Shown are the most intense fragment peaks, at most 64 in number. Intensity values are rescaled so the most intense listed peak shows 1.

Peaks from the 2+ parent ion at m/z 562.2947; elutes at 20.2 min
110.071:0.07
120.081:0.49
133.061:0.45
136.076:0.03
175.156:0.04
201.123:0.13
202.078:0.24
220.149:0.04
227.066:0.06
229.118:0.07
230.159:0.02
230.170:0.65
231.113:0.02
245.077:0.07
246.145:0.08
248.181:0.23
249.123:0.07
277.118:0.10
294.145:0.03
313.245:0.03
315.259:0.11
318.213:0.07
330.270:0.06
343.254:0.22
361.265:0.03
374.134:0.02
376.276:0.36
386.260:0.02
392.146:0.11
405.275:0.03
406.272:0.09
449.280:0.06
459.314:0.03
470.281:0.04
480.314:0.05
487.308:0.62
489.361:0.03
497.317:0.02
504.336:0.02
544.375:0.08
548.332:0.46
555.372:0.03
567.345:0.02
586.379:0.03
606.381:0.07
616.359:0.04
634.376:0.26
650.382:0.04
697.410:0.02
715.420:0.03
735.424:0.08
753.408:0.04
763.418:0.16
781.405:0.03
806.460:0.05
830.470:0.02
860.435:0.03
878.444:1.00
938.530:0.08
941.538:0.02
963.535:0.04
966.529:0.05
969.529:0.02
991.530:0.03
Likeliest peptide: K(+229.16)EFEDLN
Conf.: possible, 55%
Assigned peaks: 120.08 -> imm(F), 133.06 -> y1, 227.07 -> internal ED-H2O, 229.12 -> y2-NH3, 230.17 -> whole tag, 245.08 -> internal ED, 246.15 -> y2, 249.12 -> internal EF-CO, 277.12 -> internal EF, 330.27 -> a1, 374.13 -> internal FED-H2O, 392.15 -> internal FED, 459.31 -> a2, 470.28 -> b2-NH3, 487.31 -> b2, 606.38 -> a3, 616.36 -> b3-H2O, 634.38 -> b3, 735.42 -> a4, 763.42 -> b4, 860.44 -> b5-H2O, 878.44 -> b5, 963.54 -> a6, 991.53 -> b6

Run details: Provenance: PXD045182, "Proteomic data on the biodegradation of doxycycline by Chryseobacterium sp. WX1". Material from Chryseobacterium sp. P567 was analysed. Sample details: strain: WX1; material: cells; time: 24 h; medium: doxycycline degradation medium. The protease here was trypsin. Fragmentation by HCD; spectra measured on Orbitrap Exploris 480.